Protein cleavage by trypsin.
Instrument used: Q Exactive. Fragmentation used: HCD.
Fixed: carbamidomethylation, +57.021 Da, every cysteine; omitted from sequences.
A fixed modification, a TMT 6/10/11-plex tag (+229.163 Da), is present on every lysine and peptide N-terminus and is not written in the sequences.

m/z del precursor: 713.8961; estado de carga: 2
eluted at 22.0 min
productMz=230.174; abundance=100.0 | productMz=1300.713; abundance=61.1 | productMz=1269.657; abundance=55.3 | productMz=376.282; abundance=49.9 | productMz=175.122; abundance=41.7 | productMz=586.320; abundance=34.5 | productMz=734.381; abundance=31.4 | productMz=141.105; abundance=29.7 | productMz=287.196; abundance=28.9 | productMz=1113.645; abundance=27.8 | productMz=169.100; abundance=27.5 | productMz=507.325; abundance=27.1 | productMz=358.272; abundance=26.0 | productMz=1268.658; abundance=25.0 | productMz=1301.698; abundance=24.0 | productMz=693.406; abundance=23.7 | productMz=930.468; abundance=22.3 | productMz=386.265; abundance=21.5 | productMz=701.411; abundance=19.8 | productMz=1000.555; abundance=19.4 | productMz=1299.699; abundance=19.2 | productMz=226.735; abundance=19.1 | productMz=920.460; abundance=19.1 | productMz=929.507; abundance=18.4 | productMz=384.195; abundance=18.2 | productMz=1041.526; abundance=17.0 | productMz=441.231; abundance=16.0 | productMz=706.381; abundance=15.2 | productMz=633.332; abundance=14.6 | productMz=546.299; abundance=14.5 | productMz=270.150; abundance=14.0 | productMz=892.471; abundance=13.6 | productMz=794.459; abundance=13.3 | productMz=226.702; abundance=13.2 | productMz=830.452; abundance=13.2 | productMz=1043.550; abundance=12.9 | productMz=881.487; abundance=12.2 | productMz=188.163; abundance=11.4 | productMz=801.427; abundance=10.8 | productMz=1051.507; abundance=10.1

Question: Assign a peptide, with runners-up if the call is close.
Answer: GVCSTWMK
P(correct): 0.99

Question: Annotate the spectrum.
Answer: whole tag at 230.174 | b1 at 287.196 | a2 at 358.272 | y1 at 376.282 | b2 at 386.265 | y2 at 507.325 | b3 at 546.299 | b4 at 633.332 | y3 at 693.406 | a5 at 706.381 | b5 at 734.381 | y4 at 794.459 | y5 at 881.487 | a6 at 892.471 | b6 at 920.460 | y6 at 1041.526 | b7 at 1051.507

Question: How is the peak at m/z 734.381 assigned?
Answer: You are looking at b5 at m/z 734.381, which corresponds to the first 5 residues (GVCST), charge 1+.